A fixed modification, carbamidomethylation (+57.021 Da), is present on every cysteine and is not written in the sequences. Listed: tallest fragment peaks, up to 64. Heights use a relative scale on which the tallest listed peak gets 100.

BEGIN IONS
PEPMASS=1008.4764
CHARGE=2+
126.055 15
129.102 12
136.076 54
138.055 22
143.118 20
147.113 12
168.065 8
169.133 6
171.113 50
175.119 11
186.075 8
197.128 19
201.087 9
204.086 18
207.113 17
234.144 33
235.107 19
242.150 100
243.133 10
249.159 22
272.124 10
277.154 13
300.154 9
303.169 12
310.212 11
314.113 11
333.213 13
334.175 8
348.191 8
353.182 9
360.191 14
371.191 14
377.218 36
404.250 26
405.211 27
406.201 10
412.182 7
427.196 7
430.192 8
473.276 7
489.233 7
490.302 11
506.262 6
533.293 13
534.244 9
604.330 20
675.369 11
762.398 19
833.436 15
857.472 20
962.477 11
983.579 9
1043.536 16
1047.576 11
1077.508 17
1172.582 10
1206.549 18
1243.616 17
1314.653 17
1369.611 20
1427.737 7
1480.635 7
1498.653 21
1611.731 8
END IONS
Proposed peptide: GLAYIEYEDEASAAEAVSK (0.99)
Calculated monoisotopic mass: 2014.9371 Da
Mass error: +0.6 ppm
Matched intensity: 66%
Cleavages seen: 17 of 18
Taxon: Spodoptera frugiperda
Explained peaks: b3 at 242.15, imm(Y) at 136.08, b2 at 171.11, a4 at 377.22, y2 at 234.14, b4 at 405.21, y4 at 404.25, int. YI-CO at 249.16, y14 at 1498.65, a2 at 143.12, y13 at 1369.61, y6 at 604.33, y8 at 762.40, int. AY at 235.11, y12 at 1206.55, int. AY-CO at 207.11, y11 at 1077.51, y9 at 833.44, int. AEAV at 371.19, y3 at 333.21, y5 at 533.29, int. YI at 277.15, y1-H2O at 129.10, y1 at 147.11, y10 at 962.48, y7 at 675.37, int. AAE at 272.12, int. IE at 243.13, int. EAV at 300.15, int. EA at 201.09, int. LAY at 348.19, y15 at 1611.73, y14-H2O at 1480.64

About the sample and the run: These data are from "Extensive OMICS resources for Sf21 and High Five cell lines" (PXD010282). Species listed for the study: Spodoptera frugiperda and Trichoplusia ni. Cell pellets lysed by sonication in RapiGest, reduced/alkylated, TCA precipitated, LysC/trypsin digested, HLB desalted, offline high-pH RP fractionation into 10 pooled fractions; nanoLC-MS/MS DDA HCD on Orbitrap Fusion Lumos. Conditions of this sample: strain: Sf21; material: cells; extract: tryptic peptides, high pH reversed-phase prefractionated; method: MaxQuant Andromeda peak list, HCD FTMS. Digest: trypsin. Where isotope peaks gave a fragment's charge, it was converted to its singly charged m/z.